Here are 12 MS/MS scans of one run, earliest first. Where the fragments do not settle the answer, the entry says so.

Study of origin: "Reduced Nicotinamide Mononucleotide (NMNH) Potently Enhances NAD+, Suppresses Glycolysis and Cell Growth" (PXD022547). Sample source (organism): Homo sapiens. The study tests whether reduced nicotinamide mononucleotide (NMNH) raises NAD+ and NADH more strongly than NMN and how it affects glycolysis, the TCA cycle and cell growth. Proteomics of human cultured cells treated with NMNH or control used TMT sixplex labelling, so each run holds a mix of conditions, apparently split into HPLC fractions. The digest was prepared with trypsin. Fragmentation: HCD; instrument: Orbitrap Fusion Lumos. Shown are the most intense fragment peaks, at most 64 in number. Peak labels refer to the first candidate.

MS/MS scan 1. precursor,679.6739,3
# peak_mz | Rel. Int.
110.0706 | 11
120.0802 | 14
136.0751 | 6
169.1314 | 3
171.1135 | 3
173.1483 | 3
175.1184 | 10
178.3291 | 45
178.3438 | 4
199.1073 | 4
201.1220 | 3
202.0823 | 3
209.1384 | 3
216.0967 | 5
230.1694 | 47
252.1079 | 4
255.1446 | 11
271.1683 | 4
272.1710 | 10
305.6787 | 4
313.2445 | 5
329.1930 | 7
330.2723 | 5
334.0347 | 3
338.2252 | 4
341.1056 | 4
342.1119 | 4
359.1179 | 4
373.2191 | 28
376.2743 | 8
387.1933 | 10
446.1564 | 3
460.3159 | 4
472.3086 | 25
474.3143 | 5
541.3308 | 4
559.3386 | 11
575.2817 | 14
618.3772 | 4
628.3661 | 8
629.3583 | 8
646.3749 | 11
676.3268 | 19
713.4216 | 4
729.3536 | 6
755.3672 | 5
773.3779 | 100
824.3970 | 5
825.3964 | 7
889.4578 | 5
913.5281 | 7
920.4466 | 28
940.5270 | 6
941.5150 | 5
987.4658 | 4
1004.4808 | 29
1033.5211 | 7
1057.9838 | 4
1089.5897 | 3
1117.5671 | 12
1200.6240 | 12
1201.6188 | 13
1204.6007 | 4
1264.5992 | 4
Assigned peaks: y1 (175.1184); y2 (272.1710); y3 (373.2191); y5 (575.2817); y6 (676.3268); y7 (773.3779); y7^2+ (387.1933); y8 (920.4466); y9 (1033.5211); b2 (472.3086); b3 (559.3386); b4 (646.3749); b6 (889.4578); b7 (1004.4808); b8 (1117.5671); y2-17 (255.1446); y7-18 (755.3672); b3-18 (541.3308); b3-18^2+ (271.1683); b4-18 (628.3661); b7-17 (987.4658); b13-17^2+ (824.3970); a1 (330.2723); a4 (618.3772); int. PT-28 (171.1135); int. PT (199.1073); int. NS (202.0823); int. SQ (216.0967); int. QDD (359.1179); immonium F (120.0802); cleaved tag (230.1694)
Top candidate: K(tmt)NSSQDDLFPTSDTPR, probability 0.98
Molecular formula: C83[13C]4H138N23[15N]O32 | Explained intensity: 68% | Species: Homo sapiens

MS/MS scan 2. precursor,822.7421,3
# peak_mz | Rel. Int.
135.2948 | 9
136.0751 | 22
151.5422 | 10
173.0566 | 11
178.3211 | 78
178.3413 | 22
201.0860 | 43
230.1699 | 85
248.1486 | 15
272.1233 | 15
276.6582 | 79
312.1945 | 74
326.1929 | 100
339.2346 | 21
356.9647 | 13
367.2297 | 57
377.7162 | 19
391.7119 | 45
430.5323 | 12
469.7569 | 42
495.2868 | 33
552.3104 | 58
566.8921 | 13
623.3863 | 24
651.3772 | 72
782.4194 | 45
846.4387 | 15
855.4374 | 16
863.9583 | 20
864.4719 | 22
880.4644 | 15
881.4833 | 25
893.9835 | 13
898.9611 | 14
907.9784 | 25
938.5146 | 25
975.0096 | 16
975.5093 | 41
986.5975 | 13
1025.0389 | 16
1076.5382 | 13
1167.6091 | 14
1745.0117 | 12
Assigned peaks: b1 (367.2297); b2 (495.2868); b2^2+ (248.1486); b3 (552.3104); b3^2+ (276.6582); b4 (651.3772); b4^2+ (326.1929); b5 (782.4194); b5^2+ (391.7119); b6 (881.4833); b7 (938.5146); b7^2+ (469.7569); b12^2+ (863.9583); y2-18 (201.0860); b12-17^2+ (855.4374); b13-17^2+ (898.9611); a1 (339.2346); a4 (623.3863); int. GD (173.0566); int. VGD (272.1233); immonium Y (136.0751); cleaved tag (230.1699)
Top candidate: (tmt)-HQGVMVGMGQK(tmt)DSYVGDEA, probability 0.90
Molecular formula: C99[13C]8H170N26[15N]2O34S2 | Explained intensity: 65% | Specificity: one end was not made by the enzyme

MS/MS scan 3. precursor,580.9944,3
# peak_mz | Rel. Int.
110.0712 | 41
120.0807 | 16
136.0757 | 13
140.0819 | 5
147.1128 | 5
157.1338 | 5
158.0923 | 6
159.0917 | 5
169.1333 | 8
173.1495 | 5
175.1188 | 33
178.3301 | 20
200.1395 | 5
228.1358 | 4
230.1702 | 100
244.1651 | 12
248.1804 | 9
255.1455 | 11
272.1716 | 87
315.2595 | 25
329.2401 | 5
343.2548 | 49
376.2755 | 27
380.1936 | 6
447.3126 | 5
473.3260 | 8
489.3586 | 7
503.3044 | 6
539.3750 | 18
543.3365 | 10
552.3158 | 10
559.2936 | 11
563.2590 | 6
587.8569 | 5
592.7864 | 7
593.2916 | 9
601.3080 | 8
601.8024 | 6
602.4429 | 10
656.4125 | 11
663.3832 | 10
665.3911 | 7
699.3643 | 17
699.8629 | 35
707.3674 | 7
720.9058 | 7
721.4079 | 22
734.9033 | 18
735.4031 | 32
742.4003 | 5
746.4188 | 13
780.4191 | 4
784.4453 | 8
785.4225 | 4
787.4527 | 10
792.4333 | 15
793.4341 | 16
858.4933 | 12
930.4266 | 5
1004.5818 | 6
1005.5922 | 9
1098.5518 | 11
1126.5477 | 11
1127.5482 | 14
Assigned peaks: y1 (175.1188); y2 (272.1716); y12^2+ (699.3643); b1 (343.2548); b3 (539.3750); b11^2+ (734.9033); y1-17 (158.0923); y2-17 (255.1455); y10-17^2+ (592.7864); a1 (315.2595); immonium F (120.0807); cleaved tag (230.1702); y10-17^2+ isotope (593.2916); y12^2+ isotope (699.8629); b11^2+ isotope (735.4031)
Top candidate: (tmt)-IPVPPRDFTSEPR at M+1, probability 0.55

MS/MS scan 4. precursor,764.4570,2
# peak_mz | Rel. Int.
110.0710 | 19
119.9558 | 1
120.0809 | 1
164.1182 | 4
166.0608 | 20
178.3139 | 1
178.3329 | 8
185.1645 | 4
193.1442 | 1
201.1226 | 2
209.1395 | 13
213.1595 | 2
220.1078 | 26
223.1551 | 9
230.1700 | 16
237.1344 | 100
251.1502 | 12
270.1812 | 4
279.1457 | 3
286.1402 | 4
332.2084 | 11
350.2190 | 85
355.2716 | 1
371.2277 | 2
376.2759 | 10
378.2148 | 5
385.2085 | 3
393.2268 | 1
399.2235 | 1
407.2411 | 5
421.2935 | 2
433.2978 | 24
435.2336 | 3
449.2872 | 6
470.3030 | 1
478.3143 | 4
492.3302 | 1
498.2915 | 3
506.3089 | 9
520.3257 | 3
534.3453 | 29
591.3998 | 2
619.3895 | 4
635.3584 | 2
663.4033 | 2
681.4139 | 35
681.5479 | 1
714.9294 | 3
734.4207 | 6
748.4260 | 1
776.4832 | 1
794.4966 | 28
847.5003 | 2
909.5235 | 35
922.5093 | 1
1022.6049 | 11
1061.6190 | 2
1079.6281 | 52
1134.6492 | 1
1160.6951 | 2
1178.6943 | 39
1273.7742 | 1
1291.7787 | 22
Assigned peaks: y1 (376.2759); y2 (433.2978); y3 (534.3453); y4 (681.4139); y5 (794.4966); y6 (909.5235); y7 (1022.6049); y8 (1079.6281); y9 (1178.6943); y10 (1291.7787); y11^2+ (714.9294); b2 (237.1344); b3 (350.2190); b4 (449.2872); b5 (506.3089); b6 (619.3895); b7 (734.4207); b8 (847.5003); y4-18 (663.4033); y5-18 (776.4832); y8-18 (1061.6190); y9-18 (1160.6951); y10-18 (1273.7742); b3-18 (332.2084); a2 (209.1395); a4 (421.2935); a5 (478.3143); a6 (591.3998); int. LV-28 (185.1645); int. LV (213.1595); int. HL-28 (223.1551); int. HL (251.1502); int. LVG (270.1812); int. GID (286.1402); int. VGID (385.2085); int. GIDI (399.2235); int. HLVG (407.2411); immonium H (110.0710); immonium F (120.0809); cleaved tag (230.1700)
Top candidate: VHLVGIDIFTGK(tmt), probability 0.99
Molecular formula: C69[13C]4H119N16[15N]O18 | Explained intensity: 87%

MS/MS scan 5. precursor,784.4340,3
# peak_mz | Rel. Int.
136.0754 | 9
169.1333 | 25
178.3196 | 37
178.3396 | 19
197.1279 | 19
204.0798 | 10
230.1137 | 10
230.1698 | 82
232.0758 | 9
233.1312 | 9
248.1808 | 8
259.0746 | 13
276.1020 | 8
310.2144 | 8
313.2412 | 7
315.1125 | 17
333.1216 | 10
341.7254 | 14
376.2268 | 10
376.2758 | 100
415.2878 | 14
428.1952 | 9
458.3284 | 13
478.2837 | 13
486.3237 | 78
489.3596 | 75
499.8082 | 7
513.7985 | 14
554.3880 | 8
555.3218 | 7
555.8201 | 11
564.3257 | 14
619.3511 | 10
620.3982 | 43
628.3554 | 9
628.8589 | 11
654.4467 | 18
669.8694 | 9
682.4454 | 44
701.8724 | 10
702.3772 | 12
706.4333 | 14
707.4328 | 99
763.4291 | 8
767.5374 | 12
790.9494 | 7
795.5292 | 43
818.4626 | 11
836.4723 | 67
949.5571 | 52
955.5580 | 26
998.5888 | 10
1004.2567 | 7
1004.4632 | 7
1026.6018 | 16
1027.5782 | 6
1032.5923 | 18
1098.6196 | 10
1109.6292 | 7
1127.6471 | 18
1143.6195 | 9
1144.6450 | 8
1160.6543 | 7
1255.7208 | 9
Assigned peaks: y1 (376.2758); y2 (489.3596); y3 (620.3982); y4 (707.4328); y5 (836.4723); y6 (949.5571); b3 (486.3237); b5 (682.4454); b5^2+ (341.7254); b6 (795.5292); b7 (955.5580); b7^2+ (478.2837); b8 (1026.6018); b8^2+ (513.7985); b9 (1127.6471); b9^2+ (564.3257); b10^2+ (628.3554); b11^2+ (701.8724); y5-18 (818.4626); y7-64 (1032.5923); y8-64 (1160.6543); b9-18 (1109.6292); b9-18^2+ (555.3218); b10-18^2+ (619.3511); a3 (458.3284); a5 (654.4467); a6 (767.5374); int. PV-28 (169.1333); int. PV (197.1279); int. C(cam)A-28 (204.0798); int. TQ (230.1137); int. C(cam)A (232.0758); int. QM(ox) (276.1020); int. PVI (310.2144); int. C(cam)AT-18 (315.1125); int. C(cam)AT (333.1216); int. GK(tmt) (415.2878); int. K(tmt)PV (554.3880); cleaved tag (230.1698); b10^2+ isotope (628.8589); b11^2+ isotope (702.3772)
Top candidate: AGK(tmt)PVIC(cam)ATQM(ox)LESMIK(tmt), probability 0.99
Molecular formula: C96[13C]8H181N23[15N]2O29S3 | Explained intensity: 82% | Species: Homo sapiens

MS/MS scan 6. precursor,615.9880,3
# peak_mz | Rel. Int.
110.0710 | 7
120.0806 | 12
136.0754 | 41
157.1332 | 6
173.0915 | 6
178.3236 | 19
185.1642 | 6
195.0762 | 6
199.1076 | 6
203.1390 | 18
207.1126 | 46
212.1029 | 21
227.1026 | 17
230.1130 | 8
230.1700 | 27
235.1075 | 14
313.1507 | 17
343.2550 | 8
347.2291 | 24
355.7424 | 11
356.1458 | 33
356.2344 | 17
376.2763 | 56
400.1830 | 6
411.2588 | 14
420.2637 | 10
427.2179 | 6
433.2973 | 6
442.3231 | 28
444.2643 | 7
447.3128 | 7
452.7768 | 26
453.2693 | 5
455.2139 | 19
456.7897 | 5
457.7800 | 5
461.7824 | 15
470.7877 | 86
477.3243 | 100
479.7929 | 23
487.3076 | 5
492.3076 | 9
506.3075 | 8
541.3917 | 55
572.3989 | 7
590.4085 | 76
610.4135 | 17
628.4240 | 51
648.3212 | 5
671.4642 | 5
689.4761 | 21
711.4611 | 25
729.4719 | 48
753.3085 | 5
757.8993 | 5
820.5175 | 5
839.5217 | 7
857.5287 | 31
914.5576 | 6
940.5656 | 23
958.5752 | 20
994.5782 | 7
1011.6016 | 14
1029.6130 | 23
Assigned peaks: y1 (376.2763); y2 (477.3243); y3 (590.4085); y4 (689.4761); y5 (820.5175); y7 (994.5782); b2 (235.1075); b6 (753.3085); y3-18 (572.3989); y4-18 (671.4642); a2 (207.1126); int. PEE (356.1458); int. PEEV (455.2139); immonium F (120.0806); immonium Y (136.0754); cleaved tag (230.1700)
Top candidate: SFYPEEVSSMVLTK(tmt), probability 0.99
Molecular formula: C81[13C]4H133N16[15N]O26S | Explained intensity: 37% | Species: Homo sapiens

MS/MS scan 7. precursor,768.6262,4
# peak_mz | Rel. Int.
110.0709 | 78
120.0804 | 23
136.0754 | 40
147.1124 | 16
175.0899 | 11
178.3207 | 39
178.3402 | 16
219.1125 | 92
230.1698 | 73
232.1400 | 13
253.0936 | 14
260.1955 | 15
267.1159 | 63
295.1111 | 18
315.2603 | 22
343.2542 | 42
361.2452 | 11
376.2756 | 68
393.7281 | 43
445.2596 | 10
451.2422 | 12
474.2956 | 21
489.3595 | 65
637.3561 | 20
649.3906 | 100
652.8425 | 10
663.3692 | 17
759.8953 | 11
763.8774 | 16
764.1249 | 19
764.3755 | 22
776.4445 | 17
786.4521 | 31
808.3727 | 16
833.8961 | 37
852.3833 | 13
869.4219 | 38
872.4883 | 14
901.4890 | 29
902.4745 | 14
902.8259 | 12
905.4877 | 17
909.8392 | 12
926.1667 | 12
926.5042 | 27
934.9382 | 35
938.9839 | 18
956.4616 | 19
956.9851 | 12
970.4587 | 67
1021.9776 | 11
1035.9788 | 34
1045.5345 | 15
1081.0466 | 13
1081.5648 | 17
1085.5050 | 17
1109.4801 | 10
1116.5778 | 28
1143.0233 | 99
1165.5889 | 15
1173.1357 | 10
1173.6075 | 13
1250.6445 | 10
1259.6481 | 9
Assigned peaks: y1 (376.2756); y2 (489.3595); y3 (649.3906); y4 (786.4521); y4^2+ (393.7281); y5 (901.4890); y5^2+ (451.2422); b2 (445.2596); b4 (663.3692); b5 (776.4445); b6 (905.4877); b8 (1165.5889); b12^2+ (833.8961); b13^2+ (869.4219); b14^2+ (934.9382); b15^2+ (970.4587); b16^2+ (1035.9788); b17^2+ (1085.5050); b18^2+ (1143.0233); parent-18^4+ (763.8774); parent-17^4+ (764.1249); int. AF (219.1125); int. DH (253.0936); immonium H (110.0709); immonium F (120.0804); cleaved tag (230.1698); parent-17^4+ isotope (764.3755)
Top candidate: (tmt)-SQAFIEMETREDAMAMVDHC(cam)LK(tmt) at M+1, probability 0.99
Molecular formula: C124[13C]8H214N32[15N]2O41S4 | Explained intensity: 62% | Species: Homo sapiens

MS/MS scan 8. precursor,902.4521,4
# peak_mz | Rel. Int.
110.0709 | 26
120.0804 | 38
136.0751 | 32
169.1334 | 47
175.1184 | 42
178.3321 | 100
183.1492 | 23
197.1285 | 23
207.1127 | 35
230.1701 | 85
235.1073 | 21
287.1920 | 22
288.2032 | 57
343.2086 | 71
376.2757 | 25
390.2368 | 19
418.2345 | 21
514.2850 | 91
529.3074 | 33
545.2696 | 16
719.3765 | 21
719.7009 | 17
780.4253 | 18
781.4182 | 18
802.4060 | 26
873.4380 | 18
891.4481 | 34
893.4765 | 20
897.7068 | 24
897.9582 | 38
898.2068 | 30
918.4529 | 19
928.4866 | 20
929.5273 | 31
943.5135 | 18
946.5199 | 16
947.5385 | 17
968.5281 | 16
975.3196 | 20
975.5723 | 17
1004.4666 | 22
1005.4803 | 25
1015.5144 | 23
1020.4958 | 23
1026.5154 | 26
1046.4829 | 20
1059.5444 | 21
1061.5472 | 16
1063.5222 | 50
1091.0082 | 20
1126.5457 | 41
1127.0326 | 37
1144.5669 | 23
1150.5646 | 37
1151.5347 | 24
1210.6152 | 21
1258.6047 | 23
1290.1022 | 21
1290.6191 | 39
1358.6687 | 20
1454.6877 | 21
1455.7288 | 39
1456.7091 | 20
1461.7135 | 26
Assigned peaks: y1 (175.1184); y5 (529.3074); y6^2+ (343.2086); y9^2+ (514.2850); y20^3+ (719.3765); y30^3+ (1063.5222); b1 (287.1920); b2 (418.2345); b6 (802.4060); b7 (873.4380); b8 (1004.4666); b19^2+ (1091.0082); b20^2+ (1126.5457); b23^2+ (1290.1022); b27^3+ (1026.5154); b31^3+ (1144.5669); y25-17^2+ (1358.6687); b18-18^2+ (1046.4829); a2 (390.2368); parent-18^4+ (897.7068); parent-17^4+ (897.9582); immonium F (120.0804); cleaved tag (230.1701); parent-17^4+ isotope (898.2068)
Top candidate: (tmt)-GMPTGEAMVAFESRDEATAAVIDLNDRPIGSR at M+1, probability 0.90
Molecular formula: C149[13C]4H250N43[15N]O52S2 | Explained intensity: 43% | Species: Homo sapiens

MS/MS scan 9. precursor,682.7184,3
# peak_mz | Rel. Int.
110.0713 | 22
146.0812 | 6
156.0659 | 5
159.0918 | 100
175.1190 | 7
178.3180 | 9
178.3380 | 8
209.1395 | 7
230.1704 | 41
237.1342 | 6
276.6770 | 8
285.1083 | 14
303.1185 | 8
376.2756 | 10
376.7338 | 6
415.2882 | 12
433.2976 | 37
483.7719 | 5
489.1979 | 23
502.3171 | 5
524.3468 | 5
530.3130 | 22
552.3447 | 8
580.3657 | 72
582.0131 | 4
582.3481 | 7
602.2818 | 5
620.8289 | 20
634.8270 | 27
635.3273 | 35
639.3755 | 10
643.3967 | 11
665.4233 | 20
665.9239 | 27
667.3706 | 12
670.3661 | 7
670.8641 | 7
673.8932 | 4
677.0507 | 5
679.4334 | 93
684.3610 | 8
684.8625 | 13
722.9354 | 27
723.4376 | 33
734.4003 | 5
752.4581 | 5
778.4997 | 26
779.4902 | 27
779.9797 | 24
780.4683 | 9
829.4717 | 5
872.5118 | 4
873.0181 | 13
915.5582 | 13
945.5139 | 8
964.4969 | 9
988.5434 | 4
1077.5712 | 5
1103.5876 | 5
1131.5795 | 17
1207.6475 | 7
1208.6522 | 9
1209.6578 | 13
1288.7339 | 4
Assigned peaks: y1 (376.2756); y2 (433.2976); y3 (580.3657); y4 (679.4334); y5 (778.4997); y6 (915.5582); b7 (1131.5795); b8^2+ (634.8270); b9^2+ (684.3610); y2-18 (415.2882); a7 (1103.5876); int. HV-28 (209.1395); int. HV (237.1342); immonium H (110.0713); immonium W (159.0918); cleaved tag (230.1704); b8^2+ isotope (635.3273); b9^2+ isotope (684.8625)
Top candidate: (tmt)-TEWLDGK(lac)HVVFGK(tmt), probability 0.70

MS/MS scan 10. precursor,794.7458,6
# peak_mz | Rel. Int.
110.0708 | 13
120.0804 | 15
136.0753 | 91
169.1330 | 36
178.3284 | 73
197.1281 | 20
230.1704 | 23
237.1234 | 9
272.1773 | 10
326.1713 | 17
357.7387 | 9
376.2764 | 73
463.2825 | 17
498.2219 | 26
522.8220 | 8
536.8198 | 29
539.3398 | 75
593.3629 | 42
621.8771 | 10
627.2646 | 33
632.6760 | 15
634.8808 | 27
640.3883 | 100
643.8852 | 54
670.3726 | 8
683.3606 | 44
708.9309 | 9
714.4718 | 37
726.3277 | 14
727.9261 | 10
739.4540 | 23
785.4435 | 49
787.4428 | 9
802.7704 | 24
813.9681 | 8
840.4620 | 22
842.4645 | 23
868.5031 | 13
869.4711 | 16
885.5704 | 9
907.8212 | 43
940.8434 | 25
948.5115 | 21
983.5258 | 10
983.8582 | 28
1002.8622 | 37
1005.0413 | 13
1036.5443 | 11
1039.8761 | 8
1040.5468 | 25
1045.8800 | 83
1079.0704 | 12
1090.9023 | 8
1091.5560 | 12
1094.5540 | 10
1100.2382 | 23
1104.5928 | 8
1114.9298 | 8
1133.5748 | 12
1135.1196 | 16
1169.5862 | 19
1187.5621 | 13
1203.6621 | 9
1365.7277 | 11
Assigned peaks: y1 (376.2764); y2 (539.3398); y3 (640.3883); y4 (739.4540); y5 (868.5031); y6 (983.5258); y7 (1040.5468); y8 (1169.5862); y10 (1365.7277); y10^2+ (683.3606); b5^2+ (463.2825); b6^2+ (536.8198); b7^2+ (593.3629); b8^2+ (643.8852); b10^2+ (727.9261); b11^2+ (785.4435); b13^2+ (842.4645); b15^2+ (948.5115); b15^3+ (632.6760); b16^2+ (1005.0413); b16^3+ (670.3726); b18^2+ (1135.1196); b19^2+ (1203.6621); b19^3+ (802.7704); b20^3+ (840.4620); b21^3+ (869.4711); b22^3+ (907.8212); b23^3+ (940.8434); b24^3+ (983.8582); b25^3+ (1002.8622); b26^3+ (1045.8800); b27^3+ (1100.2382); b8-18^2+ (634.8808); int. VP-28 (169.1330); int. VP (197.1281); int. PDI (326.1713); int. PVEGD (498.2219); int. PVEGDE (627.2646); immonium H (110.0708); immonium F (120.0804); immonium Y (136.0753); cleaved tag (230.1704)
Top candidate: (tmt)-SK(tmt)GHGFITPADGGPDIFLHISDVEGEYVPVEGDEVTYK(tmt) at M+1, probability 0.99
Molecular formula: C208[13C]12H332N47[15N]3O67 | Explained intensity: 81% | Species: Homo sapiens

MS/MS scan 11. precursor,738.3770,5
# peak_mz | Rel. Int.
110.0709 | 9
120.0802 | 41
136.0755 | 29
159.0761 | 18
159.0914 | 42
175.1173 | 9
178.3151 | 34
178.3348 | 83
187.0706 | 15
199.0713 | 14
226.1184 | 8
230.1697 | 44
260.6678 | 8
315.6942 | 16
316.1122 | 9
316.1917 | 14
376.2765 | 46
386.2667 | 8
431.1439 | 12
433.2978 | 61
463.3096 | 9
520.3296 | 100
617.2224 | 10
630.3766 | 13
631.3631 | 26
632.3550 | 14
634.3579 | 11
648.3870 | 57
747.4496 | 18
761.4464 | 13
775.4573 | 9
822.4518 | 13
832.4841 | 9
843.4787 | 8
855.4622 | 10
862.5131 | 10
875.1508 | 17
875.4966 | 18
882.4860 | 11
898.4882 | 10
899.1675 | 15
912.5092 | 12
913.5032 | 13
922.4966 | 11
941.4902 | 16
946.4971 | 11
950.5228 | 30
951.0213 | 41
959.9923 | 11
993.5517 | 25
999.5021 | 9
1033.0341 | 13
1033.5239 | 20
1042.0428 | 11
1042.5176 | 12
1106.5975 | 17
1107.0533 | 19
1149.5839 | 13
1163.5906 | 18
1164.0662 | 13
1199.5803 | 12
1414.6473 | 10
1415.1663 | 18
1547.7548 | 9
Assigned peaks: y1 (376.2765); y2 (433.2978); y3 (520.3296); y3^2+ (260.6678); y4 (648.3870); y5 (747.4496); b2 (187.0706); b3 (316.1122); b4 (431.1439); b5 (617.2224); b22^2+ (1414.6473); y4-18 (630.3766); y4-17 (631.3631); y4-18^2+ (315.6942); y15-17^2+ (922.4966); a2 (159.0761); immonium F (120.0802); immonium W (159.0914); cleaved tag (230.1697)
Top candidate: DAEDWFFSK(tmt)TEELNREVATNSELVQSGK(tmt), probability 0.90
Molecular formula: C156[13C]8H253N39[15N]2O55 | Explained intensity: 43% | Species: Homo sapiens

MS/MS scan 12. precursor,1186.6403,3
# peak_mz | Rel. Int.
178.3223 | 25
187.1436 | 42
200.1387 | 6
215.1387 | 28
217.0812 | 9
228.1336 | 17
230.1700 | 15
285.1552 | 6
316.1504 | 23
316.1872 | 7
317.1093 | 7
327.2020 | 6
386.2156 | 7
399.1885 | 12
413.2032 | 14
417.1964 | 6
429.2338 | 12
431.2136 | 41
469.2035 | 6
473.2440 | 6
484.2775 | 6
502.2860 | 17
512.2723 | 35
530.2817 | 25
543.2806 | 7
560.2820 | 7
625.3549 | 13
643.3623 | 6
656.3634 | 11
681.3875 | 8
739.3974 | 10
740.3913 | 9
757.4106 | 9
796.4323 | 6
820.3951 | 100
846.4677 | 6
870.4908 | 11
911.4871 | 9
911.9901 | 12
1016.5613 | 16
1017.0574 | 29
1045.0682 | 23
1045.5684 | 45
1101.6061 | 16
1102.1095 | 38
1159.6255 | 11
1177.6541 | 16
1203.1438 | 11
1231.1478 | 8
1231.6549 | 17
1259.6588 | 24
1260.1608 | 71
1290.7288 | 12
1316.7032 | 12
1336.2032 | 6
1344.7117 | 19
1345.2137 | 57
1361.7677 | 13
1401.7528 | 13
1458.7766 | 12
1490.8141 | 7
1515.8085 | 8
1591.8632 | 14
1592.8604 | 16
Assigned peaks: y4 (386.2156); y5 (473.2440); y6 (560.2820); y8 (820.3951); y9 (1177.6541); y10 (1290.7288); y11 (1361.7677); y11^2+ (681.3875); y12 (1490.8141); y13 (1591.8632); y13^2+ (796.4323); y15^2+ (911.4871); y17^2+ (1016.5613); y18^2+ (1045.0682); y19^2+ (1101.6061); y22^2+ (1231.1478); y23^2+ (1259.6588); y25^2+ (1344.7117); b2 (215.1387); b3 (316.1872); b4 (431.2136); b5 (530.2817); b6 (643.3623); b7 (757.4106); b8 (870.4908); y9-18 (1159.6255); y25-17^2+ (1336.2032); b4-18 (413.2032); b5-18 (512.2723); b6-18 (625.3549); b7-18 (739.3974); b7-17 (740.3913); a2 (187.1436); a5 (502.2860); int. IN-28 (200.1387); int. TD (217.0812); int. IN (228.1336); int. NIG (285.1552); int. TDV (316.1504); int. GGSD (317.1093); int. VIN (327.2020); int. ITDV (429.2338); cleaved tag (230.1700); y15^2+ isotope (911.9901); y17^2+ isotope (1017.0574); y18^2+ isotope (1045.5684); y19^2+ isotope (1102.1095); y22^2+ isotope (1231.6549); y25^2+ isotope (1345.2137); y13 isotope (1592.8604)
Top candidate: TITDVINIGIGGSDLGPLMVTEALK(tmt)PYSSGGPR, probability 0.99
Molecular formula: C154[13C]4H262N39[15N]O50S | Explained intensity: 82% | Species: Homo sapiens